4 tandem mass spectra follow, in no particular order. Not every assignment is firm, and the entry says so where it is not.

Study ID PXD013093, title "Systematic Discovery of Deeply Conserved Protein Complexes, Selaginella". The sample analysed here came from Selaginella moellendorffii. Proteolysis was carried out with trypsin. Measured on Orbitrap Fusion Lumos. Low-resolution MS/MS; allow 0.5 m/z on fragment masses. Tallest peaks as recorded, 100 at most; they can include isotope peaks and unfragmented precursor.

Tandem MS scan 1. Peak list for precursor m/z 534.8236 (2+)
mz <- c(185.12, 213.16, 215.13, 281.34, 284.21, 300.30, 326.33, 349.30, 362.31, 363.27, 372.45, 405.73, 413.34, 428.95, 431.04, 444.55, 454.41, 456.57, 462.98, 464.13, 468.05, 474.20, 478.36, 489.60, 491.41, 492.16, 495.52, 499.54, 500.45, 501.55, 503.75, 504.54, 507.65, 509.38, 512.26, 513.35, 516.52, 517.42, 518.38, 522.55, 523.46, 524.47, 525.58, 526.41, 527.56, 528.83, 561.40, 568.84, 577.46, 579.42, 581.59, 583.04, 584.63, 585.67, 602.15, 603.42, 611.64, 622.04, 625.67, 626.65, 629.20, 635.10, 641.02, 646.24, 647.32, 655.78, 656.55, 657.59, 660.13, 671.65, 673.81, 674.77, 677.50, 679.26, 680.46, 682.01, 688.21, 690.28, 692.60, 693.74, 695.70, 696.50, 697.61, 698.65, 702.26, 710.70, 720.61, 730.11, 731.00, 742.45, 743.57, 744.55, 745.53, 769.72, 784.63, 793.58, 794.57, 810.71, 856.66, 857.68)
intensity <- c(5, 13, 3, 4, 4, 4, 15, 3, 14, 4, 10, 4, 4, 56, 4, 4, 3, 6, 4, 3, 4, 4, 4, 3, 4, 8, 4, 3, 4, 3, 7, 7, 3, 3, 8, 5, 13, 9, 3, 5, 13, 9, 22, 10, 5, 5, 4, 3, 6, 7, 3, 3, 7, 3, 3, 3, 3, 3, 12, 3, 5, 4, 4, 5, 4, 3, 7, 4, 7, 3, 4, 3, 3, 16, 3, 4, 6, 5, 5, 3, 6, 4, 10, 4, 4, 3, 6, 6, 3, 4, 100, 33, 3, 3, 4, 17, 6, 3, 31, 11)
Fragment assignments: y7 (743.57), y8^2+ (428.95), y7 isotope (744.55), y8 (856.66), b3 (326.33), b2 (213.16), y8 isotope (857.68), y7^2+ (372.45), b6-H2O (577.46)
Top candidate: LVLPDGSVLR
Confidence: 0.65

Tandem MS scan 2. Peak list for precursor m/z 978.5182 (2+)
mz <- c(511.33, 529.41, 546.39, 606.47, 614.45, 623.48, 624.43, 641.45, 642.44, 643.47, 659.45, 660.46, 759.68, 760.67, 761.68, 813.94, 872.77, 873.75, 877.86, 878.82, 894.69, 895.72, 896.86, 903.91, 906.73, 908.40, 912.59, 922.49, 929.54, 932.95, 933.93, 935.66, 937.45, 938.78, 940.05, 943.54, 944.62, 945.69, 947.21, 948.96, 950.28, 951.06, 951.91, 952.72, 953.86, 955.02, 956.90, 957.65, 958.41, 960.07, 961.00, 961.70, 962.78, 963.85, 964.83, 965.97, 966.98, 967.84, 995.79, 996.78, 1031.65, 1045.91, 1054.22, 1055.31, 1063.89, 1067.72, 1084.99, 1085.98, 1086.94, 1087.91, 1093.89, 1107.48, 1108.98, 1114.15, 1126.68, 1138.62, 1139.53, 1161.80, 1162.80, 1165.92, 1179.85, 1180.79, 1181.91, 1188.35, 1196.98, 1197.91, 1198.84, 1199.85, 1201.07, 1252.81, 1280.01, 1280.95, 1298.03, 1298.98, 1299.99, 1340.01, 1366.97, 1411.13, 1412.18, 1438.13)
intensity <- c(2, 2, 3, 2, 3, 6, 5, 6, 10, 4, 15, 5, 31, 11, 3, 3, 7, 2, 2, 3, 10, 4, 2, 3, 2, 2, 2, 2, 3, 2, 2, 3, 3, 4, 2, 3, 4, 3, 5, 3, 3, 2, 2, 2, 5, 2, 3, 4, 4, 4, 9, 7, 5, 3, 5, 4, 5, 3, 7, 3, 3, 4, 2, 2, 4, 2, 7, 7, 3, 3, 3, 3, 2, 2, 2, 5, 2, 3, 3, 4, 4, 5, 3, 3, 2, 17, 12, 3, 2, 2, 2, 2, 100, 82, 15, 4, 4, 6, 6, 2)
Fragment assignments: y12 (1298.03), y12 isotope (1298.98), y7 (759.68), b12 (1197.91), b7 (659.45), b12 isotope (1198.84), y7 isotope (760.67), b7-NH3 (642.44), y8 (872.77), y13 (1411.13), y13 isotope (1412.18), b12-NH3 (1180.79), b7 isotope (660.46), b12-H2O (1179.85), b7-NH3 isotope (643.47), b12-NH3 isotope (1181.91), b6 (546.39), y8 isotope (873.75), y12-NH3 (1280.95), b11-NH3 (1067.72), y12-H2O (1280.01), b6-NH3 (529.41)
Top candidate: DSTGNAIPSQLIPLDSVTK
Confidence: 0.90
Chemical formula: C84H142N22O31
Theoretical neutral mass: 1955.0211 Da
Species: Selaginella moellendorffii

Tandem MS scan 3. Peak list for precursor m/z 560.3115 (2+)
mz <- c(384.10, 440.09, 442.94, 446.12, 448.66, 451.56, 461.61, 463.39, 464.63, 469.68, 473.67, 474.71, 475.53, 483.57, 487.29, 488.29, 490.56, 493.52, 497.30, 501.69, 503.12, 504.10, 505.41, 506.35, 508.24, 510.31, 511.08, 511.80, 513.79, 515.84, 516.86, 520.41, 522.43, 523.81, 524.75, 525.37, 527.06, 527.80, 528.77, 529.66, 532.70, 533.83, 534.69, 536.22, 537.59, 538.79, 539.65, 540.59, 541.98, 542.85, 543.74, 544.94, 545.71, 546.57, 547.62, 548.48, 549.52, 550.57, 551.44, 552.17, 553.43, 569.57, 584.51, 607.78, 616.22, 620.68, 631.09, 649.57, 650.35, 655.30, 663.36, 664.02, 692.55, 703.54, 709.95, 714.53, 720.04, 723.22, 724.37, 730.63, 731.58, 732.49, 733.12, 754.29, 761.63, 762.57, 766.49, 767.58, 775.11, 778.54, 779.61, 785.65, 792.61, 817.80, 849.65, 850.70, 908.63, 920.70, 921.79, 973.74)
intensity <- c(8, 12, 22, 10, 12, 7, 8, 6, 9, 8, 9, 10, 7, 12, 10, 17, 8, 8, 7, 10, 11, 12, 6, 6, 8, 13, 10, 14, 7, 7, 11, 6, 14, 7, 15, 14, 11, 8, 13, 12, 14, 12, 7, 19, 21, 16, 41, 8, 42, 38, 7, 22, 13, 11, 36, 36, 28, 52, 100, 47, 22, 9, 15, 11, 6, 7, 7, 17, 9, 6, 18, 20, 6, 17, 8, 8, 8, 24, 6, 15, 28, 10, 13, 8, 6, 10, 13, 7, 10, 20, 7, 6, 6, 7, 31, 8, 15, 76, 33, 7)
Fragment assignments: precursor-H2O^2+ (551.44), y8 (920.70), y8 isotope (921.79), y7 (849.65), b7 (731.58), y6 (778.54), y5 (649.57), b6 (584.51), b7 isotope (732.49), y7 isotope (850.70), b7-NH3 (714.53), b9 (973.74), y6 isotope (779.61), y6-NH3 (761.63)
Top candidate: AKAAEIFNQK
Confidence: 0.90
Chemical formula: C50H82N14O15
Theoretical neutral mass: 1118.6084 Da

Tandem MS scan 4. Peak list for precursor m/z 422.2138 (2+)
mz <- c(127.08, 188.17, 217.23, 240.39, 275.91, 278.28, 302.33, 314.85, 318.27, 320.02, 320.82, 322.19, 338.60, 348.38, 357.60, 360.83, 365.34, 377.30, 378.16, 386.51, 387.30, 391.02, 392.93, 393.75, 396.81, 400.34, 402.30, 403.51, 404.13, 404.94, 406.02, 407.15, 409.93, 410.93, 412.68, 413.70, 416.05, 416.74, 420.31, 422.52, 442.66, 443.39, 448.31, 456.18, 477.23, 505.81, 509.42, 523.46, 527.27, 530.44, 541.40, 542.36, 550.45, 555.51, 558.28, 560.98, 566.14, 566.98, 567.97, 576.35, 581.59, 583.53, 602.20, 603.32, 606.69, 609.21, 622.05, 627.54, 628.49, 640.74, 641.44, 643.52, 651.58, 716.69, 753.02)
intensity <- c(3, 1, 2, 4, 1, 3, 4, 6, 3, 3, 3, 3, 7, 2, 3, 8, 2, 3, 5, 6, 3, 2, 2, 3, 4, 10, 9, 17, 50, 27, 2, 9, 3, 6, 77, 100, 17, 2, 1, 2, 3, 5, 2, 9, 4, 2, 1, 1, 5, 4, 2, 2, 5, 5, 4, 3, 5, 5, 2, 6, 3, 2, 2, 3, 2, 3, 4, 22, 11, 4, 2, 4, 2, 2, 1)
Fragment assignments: no ion series assigned
Top candidate: unknown